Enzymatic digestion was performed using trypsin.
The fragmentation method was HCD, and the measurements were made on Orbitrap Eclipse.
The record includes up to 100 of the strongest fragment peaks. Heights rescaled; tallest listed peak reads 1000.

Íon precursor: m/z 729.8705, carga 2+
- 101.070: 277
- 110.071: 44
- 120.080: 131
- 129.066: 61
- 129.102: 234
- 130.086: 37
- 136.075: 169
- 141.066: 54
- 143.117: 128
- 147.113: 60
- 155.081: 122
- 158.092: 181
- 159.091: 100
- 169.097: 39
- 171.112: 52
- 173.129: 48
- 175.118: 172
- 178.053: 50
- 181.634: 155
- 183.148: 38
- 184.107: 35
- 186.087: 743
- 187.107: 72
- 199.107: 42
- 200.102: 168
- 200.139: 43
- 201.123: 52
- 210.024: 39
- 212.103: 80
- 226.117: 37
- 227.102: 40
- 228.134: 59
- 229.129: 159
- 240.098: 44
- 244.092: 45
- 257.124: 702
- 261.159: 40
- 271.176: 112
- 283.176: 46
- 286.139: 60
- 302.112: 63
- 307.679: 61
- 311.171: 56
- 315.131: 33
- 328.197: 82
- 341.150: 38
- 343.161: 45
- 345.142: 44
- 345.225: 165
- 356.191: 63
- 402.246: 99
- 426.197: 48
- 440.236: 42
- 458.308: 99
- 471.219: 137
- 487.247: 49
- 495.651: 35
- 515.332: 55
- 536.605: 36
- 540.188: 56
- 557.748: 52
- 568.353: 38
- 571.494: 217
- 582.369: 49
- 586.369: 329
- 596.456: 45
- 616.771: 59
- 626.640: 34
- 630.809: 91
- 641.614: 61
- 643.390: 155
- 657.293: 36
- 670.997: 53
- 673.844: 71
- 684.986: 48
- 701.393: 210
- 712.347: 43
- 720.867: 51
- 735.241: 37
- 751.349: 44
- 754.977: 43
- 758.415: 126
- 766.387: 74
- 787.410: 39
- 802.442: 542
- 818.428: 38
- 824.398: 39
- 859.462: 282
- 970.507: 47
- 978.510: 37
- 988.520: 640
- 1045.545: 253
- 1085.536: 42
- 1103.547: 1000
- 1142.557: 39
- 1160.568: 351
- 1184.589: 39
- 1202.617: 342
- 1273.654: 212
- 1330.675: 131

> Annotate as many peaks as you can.
175.12: y1; 345.23: y3; 458.31: y4; 586.37: y5; 701.39: y6; 802.44: y7; 988.52: y8; 1103.55: y9; 1202.62: y10; 1273.65: y11; 1330.68: y12; 129.07: b1; 186.09: b2; 257.12: b3; 356.19: b4; 471.22: b5; 657.29: b6; 271.18: y2-NH3; 328.20: y3-NH3; 970.51: y8-H2O; 1085.54: y9-H2O; 101.07: a1; 158.09: a2; 229.13: a3; 720.87: p-H2O^2; 143.12: int. AV-CO; 171.11: int. AV; 228.13: int. GAV; 244.09: int. DQ; 286.14: int. AVD; 302.11: int. DW; 343.16: int. GAVD; 345.14: int. TDQ; 159.09: immonium W

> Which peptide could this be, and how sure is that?
(+57.02)-AGAVDWTDQLGLR (0.90)

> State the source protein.
182 kDa tankyrase-1-binding protein (Tnks1bp1, P58871), residues 1149 to 1161.

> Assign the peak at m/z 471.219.
m/z 471.219 is identified as b5, representing the first 5 residues (AGAVD), charge 1+.

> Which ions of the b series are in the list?
b1, b2, b3, b4, b5 and b6.